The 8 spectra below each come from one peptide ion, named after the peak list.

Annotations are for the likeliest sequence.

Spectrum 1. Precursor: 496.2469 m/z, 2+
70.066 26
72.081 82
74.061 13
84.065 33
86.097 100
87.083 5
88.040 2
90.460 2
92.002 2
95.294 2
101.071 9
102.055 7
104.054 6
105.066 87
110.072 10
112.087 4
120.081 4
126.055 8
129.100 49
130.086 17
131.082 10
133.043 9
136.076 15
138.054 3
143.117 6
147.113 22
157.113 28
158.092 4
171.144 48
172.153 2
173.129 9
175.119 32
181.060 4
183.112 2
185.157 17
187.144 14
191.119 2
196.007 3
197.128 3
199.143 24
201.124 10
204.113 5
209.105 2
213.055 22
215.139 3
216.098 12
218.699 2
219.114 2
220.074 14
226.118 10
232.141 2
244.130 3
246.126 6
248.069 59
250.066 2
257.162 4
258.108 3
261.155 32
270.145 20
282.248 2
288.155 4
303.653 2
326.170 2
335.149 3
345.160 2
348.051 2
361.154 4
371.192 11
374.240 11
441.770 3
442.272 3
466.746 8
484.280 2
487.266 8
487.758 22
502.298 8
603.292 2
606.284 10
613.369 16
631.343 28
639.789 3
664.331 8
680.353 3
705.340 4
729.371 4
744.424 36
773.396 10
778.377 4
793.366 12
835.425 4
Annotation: y1 = 147.113; y2 = 261.155; y3 = 374.240; y4 = 502.298; y5 = 631.343; y6 = 744.424; b2 = 248.069; b3 = 361.154; y1-17 = 130.086; y2-17 = 244.130; a2 = 220.074; int. IEQ = 371.192; immonium L/I = 86.097; immonium Q = 101.071; immonium E = 102.055; immonium C(cam) = 133.043
Proposed sequence: SC(cam)IEQINK
ID confidence: 0.99
Not ruled out: n/a
Monoisotopic mass: 990.4804 Da; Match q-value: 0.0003; Measured neutral mass: 990.479 Da

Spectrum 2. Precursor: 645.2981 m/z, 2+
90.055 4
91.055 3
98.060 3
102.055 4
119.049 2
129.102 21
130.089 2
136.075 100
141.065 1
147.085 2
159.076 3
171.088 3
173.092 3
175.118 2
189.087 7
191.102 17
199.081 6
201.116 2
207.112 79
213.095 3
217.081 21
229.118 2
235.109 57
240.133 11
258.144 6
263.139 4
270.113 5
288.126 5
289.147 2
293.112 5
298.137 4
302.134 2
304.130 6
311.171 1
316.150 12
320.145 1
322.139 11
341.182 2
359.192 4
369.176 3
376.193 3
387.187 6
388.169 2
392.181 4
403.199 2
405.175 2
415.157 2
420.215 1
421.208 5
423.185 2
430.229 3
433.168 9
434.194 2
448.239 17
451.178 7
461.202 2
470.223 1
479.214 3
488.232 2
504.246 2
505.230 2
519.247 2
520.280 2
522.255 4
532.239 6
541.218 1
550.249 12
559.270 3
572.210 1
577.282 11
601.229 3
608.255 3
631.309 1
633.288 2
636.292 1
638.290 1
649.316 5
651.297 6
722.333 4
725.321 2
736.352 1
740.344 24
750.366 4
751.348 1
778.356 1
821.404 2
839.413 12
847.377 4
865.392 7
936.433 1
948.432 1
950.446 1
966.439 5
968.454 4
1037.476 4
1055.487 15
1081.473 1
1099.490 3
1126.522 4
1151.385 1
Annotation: y1 = 90.055; y2 = 191.102; y3 = 320.145; y4 = 448.239; y5 = 577.282; y5^2 = 289.147; y6 = 740.344; y7 = 839.413; y7^2 = 420.215; y8 = 968.454; y9 = 1055.487; y10 = 1126.522; b2 = 235.109; b3 = 322.139; b4 = 451.178; b5 = 550.249; b9 = 1099.490; y2-18 = 173.092; y3-18 = 302.134; y4-18 = 430.229; y5-18 = 559.270; y6-18 = 722.333; y7-18 = 821.404; y8-18 = 950.446; y9-18 = 1037.476; y9-18^2 = 519.247; b3-18 = 304.130; b4-18 = 433.168; b5-18 = 532.239; b9-18 = 1081.473; a2 = 207.112; a4 = 423.185; a5 = 522.255; precursor-18^2 = 636.292; int. AS-18 = 141.065; int. AS = 159.076; int. SE-28 = 189.087; int. SE = 217.081; int. EV = 229.118; int. EK-18 = 240.133; int. EK = 258.144; int. VY = 263.139; int. YE = 293.112; int. SEV-18 = 298.137; int. SEV = 316.150; int. KET-18 = 341.182; int. KET = 359.192; int. EKE-18 = 369.176; int. EKE = 387.187; int. EVY = 392.181; int. YEK-18 = 403.199; int. YEK = 421.208; int. SEVY = 479.214; int. EKET = 488.232; int. VYEK = 520.280; immonium E = 102.055; immonium Y = 136.075
Proposed sequence: YASEVYEKETA
ID confidence: 0.99
Not ruled out: n/a
Monoisotopic mass: 1288.5823 Da; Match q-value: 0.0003; Measured neutral mass: 1288.582 Da

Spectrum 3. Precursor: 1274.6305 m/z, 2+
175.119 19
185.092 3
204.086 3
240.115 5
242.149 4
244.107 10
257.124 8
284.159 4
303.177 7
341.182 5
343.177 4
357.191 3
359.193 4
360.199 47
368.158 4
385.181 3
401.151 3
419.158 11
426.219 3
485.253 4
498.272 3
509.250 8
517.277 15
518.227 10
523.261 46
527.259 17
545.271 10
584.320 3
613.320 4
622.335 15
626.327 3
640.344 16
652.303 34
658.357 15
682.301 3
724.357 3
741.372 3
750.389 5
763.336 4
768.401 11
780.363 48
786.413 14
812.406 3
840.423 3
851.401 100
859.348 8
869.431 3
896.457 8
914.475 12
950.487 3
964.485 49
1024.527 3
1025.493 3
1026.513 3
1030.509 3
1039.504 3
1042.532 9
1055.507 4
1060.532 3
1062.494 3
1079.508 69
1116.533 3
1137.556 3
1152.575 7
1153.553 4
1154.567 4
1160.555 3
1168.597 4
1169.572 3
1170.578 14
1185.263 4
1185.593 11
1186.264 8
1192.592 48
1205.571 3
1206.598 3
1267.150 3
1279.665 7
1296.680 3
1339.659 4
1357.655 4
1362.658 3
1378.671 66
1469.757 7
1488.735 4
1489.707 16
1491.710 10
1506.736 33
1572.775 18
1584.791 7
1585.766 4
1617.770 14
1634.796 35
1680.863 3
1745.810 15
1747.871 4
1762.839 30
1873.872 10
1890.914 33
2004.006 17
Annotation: y1 = 175.119; y2 = 303.177; y3 = 360.199; y4 = 523.261; y5 = 652.303; y6 = 780.363; y7 = 851.401; y8 = 964.485; y9 = 1079.508; y10 = 1192.592; y11 = 1378.671; y12 = 1506.736; y13 = 1634.796; y14 = 1762.839; y15 = 1890.914; y16 = 2004.006; b4 = 359.193; b5 = 545.271; b6 = 658.357; b7 = 786.413; b8 = 914.475; b9 = 1042.532; b10 = 1170.578; b12 = 1469.757; b13 = 1584.791; y3-17 = 343.177; y6-17 = 763.336; y9-17 = 1062.494; y12-18 = 1488.735; y12-17 = 1489.707; y13-17 = 1617.770; y14-17 = 1745.810; y15-17 = 1873.872; b2-18 = 185.092; b3-18 = 284.159; b4-18 = 341.182; b5-18 = 527.259; b6-18 = 640.344; b7-18 = 768.401; b8-18 = 896.457; b9-18 = 1024.527; b9-17 = 1025.493; b10-18 = 1152.575; b10-17 = 1153.553; b11-17 = 1339.659; a5 = 517.277; int. LQ = 242.149; int. GW = 244.107; int. QQ = 257.124; int. GWL = 357.191; int. QQQ = 385.181; int. GWLQ = 485.253
Proposed sequence: TTVGWLQQQQWLDIAQEYGQR
ID confidence: 0.99
Not ruled out: n/a
Monoisotopic mass: 2547.2506 Da; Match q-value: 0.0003; Measured neutral mass: 2547.246 Da

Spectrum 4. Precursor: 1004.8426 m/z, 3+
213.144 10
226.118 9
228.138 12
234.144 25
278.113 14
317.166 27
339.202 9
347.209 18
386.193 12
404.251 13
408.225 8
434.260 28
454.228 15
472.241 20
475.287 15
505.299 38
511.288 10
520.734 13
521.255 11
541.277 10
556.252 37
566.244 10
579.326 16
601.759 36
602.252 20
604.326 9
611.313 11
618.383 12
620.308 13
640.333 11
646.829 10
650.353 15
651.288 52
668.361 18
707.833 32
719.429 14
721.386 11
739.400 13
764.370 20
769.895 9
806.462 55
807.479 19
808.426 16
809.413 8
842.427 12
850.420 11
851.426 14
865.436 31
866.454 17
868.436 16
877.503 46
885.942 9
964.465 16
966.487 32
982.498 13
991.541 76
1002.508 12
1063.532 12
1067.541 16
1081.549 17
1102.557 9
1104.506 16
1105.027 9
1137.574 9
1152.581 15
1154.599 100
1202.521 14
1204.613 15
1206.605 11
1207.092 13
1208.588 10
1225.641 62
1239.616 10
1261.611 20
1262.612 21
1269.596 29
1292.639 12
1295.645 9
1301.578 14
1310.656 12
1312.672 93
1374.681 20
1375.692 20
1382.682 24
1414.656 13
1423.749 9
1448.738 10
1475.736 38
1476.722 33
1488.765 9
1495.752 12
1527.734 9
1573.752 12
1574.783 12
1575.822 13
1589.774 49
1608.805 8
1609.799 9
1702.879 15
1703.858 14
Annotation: y4 = 434.260; y5 = 505.299; y6 = 618.383; y7 = 719.429; y8 = 806.462; y9 = 877.503; y10 = 991.541; y11 = 1154.599; y12 = 1225.641; y13 = 1312.672; y14 = 1475.736; y15 = 1589.774; y16 = 1702.879; y19^2 = 966.487; y23^2 = 1137.574; b4 = 472.241; b6 = 668.361; b7 = 739.400; b8 = 868.436; b10 = 982.498; b11 = 1081.549; b11^2 = 541.277; b12 = 1152.581; b13 = 1239.616; b13^2 = 620.308; b14 = 1310.656; b15 = 1423.749; y12-18^2 = 604.326; y13-17 = 1295.645; y26-17^2 = 1262.612; b3-18 = 339.202; b4-18 = 454.228; b6-18 = 650.353; b7-18 = 721.386; b8-18 = 850.420; b8-17 = 851.426; b10-18 = 964.465; b11-18 = 1063.532; b13-18^2 = 611.313; b14-18 = 1292.639; b14-18^2 = 646.829; b17-17^2 = 842.427; b18-17^2 = 885.942; int. NY = 278.113
Proposed sequence: EVKDPVAEGGVASALNYSAYNASTIASSIK
ID confidence: 0.99
Not ruled out: n/a
Monoisotopic mass: 3011.5088 Da; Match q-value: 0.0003; Measured neutral mass: 3011.506 Da

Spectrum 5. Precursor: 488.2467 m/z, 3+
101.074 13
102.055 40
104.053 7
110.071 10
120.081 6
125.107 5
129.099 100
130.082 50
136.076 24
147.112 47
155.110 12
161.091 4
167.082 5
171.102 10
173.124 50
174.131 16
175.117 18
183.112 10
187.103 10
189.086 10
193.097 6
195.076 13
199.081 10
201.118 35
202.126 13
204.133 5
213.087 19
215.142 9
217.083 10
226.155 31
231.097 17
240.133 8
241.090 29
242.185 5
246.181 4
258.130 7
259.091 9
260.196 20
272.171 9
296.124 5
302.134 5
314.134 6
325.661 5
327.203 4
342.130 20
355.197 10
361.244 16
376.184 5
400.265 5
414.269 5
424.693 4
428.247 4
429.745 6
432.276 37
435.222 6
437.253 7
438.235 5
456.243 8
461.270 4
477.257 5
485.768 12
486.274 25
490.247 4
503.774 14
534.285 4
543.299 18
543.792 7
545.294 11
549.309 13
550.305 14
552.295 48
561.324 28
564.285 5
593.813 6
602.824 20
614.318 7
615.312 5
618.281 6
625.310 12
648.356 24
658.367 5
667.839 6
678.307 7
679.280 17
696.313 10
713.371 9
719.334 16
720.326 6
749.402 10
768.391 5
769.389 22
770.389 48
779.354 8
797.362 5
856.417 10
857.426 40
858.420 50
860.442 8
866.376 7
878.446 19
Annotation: y1 = 147.112; y2 = 260.196; y3 = 361.244; y4 = 432.276; y5 = 561.324; y6 = 648.356; y7 = 749.402; y8 = 878.446; y9^2 = 503.774; y10^2 = 552.295; y11^2 = 602.824; b2 = 259.091; y2-18 = 242.185; y4-18 = 414.269; y8-18 = 860.442; y10-18^2 = 543.299; y10-17^2 = 543.792; y11-18^2 = 593.813; b3-18 = 342.130; b6-18 = 696.313; b7-18 = 797.362; a1 = 102.055; a2 = 231.097; int. EAT = 302.134; int. TPK = 327.203; int. PKE = 355.197; int. ETPK = 456.243
Proposed sequence: EETPKETSEATLK
ID confidence: 0.99
Not ruled out: n/a
Monoisotopic mass: 1461.7199 Da; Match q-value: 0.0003; Measured neutral mass: 1461.718 Da

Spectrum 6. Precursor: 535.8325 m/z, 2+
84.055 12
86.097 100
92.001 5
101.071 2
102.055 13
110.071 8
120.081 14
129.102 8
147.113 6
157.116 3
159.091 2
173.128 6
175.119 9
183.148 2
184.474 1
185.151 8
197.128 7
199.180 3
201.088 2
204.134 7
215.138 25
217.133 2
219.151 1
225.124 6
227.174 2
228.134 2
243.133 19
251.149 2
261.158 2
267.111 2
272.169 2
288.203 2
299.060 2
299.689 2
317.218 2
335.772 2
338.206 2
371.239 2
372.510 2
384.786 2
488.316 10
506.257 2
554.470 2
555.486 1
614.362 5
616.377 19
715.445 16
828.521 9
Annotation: y1 = 175.119; y2 = 288.203; y4 = 488.316; y5 = 616.377; y6 = 715.445; y7 = 828.521; b2 = 243.133; y5-18^2 = 299.689; b2-18 = 225.124; b3-18 = 338.206; a1 = 102.055; a2 = 215.138; int. LI-28 = 199.180; int. LI = 227.174; int. VQ = 228.134; immonium L/I = 86.097; immonium Q = 101.071
Proposed sequence: ELIVQSLLR
ID confidence: 0.99
Not ruled out: n/a
Monoisotopic mass: 1069.6495 Da; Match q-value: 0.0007; Measured neutral mass: 1069.650 Da

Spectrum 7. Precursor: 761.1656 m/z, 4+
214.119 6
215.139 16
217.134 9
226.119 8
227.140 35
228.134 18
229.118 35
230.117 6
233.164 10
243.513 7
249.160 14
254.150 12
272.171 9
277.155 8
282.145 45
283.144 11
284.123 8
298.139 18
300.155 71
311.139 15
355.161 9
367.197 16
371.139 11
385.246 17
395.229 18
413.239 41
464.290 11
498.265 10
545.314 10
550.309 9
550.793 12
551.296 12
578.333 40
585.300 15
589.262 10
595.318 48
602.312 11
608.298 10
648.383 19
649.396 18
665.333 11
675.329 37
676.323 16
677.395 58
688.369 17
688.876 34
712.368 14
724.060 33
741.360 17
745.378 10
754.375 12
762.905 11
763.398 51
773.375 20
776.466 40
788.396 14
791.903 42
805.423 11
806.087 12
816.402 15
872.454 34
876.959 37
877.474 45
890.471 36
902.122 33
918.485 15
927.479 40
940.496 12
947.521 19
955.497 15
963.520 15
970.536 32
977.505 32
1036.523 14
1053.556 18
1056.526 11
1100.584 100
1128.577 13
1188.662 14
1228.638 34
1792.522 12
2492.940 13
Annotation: y4 = 498.265; y5 = 595.318; y10 = 1100.584; y10^2 = 550.793; y12 = 1228.638; y15^2 = 763.398; y16^2 = 791.903; y18^2 = 876.959; y19^2 = 927.479; b2 = 229.118; b3 = 300.155; b4 = 413.239; y15-18^2 = 754.375; b3-18 = 282.145; b4-18 = 395.229; a4 = 385.246; int. GAP = 226.119; int. GLG = 228.134; int. PGV = 254.150; int. GPE = 284.123; int. PEA = 298.139; int. GPEA = 355.161; int. PPGVLN = 578.333; y10^2 13C = 551.296
Proposed sequence: EVALPPGVLNVVTGLGPEAGAPLASHPHVDK
ID confidence: 0.90
Not ruled out: n/a
Monoisotopic mass: 3040.6346 Da; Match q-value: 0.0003; Measured neutral mass: 3040.633 Da

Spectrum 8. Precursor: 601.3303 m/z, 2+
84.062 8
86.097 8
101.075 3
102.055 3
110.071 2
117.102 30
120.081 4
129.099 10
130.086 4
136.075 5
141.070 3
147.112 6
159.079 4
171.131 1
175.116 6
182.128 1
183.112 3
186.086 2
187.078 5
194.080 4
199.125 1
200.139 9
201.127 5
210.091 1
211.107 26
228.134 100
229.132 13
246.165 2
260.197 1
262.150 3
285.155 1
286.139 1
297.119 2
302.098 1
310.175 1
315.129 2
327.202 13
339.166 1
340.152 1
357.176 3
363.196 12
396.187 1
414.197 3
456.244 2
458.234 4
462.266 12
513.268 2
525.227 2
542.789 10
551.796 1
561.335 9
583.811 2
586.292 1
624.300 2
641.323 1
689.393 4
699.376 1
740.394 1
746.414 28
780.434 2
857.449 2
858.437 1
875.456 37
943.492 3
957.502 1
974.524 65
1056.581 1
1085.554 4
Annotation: y1 = 175.116; y2 = 262.150; y3 = 363.196; y4 = 462.266; y5 = 561.335; y6 = 689.393; y7 = 746.414; y8 = 875.456; y9 = 974.524; y10^2 = 551.796; b2 = 228.134; b3 = 327.202; b4 = 456.244; b5 = 513.268; b6 = 641.323; b7 = 740.394; y8-18 = 857.449; y8-17 = 858.437; y9-17 = 957.502; y10-17 = 1085.554; y10-18^2 = 542.789; b2-17 = 211.107; b3-17 = 310.175; b6-17 = 624.300; a2 = 200.139; int. GQ = 186.086; int. GQV = 285.155; int. VEG = 286.139; int. EGQ-18 = 297.119; int. EGQ = 315.129; int. QVE-18 = 339.166; int. QVE = 357.176; int. QVEG = 414.197; immonium E = 102.055
Proposed sequence: VQVEGQVVTSR
ID confidence: 0.99
Not ruled out: n/a
Monoisotopic mass: 1200.6463 Da; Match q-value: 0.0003; Measured neutral mass: 1200.646 Da

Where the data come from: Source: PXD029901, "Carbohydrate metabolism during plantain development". Sample origin: Musa AAB Group. Fruit pulp proteomes of two plantain banana cultivars were followed from bunch emergence to maturity to study starch and sugar synthesis and breakdown. Five plants per cultivar were sampled repeatedly, one fruit per plant, at successive weeks after bunch emergence (6 to 12 weeks analysed by proteomics), combined with metabolite quantification and flux modelling. Recorded for this sample: material: fruit pulp; extract: phenol extraction, ammonium acetate precipitation, tryptic digest. Enzymatic digestion was performed using trypsin. Instrument of acquisition: Q Exactive.